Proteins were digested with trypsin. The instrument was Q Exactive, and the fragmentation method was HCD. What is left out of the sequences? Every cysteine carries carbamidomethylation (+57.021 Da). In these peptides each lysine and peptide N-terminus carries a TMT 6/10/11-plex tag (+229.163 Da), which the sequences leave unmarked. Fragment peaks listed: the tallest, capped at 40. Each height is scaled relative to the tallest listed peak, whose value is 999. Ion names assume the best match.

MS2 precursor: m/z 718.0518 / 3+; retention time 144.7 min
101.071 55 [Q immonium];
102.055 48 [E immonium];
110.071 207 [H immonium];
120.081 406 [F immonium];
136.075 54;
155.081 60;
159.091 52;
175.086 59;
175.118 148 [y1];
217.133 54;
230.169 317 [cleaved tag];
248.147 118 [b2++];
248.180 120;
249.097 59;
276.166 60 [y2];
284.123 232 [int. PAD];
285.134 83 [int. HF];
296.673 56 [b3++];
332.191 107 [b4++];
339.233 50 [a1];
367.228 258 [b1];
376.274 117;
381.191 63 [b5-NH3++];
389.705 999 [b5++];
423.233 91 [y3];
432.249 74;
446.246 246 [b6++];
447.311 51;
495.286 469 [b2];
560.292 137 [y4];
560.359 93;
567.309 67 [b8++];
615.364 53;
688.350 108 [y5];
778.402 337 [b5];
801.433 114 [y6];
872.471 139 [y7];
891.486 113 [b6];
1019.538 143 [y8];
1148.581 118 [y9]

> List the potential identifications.
HQPADLLEFALQHFTR [0.99]

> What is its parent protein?
cAMP-dependent protein kinase type II-beta regulatory subunit (Prkar2b, P31324), residues 23 to 38.

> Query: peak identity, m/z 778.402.
m/z 778.402 is labelled b5, which refers to the first 5 residues (HQPAD), charge 1+.

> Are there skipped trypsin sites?
Missed sites: 0.

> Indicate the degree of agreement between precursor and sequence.
-4.3 ppm, based on a calculated m/z of 718.0549.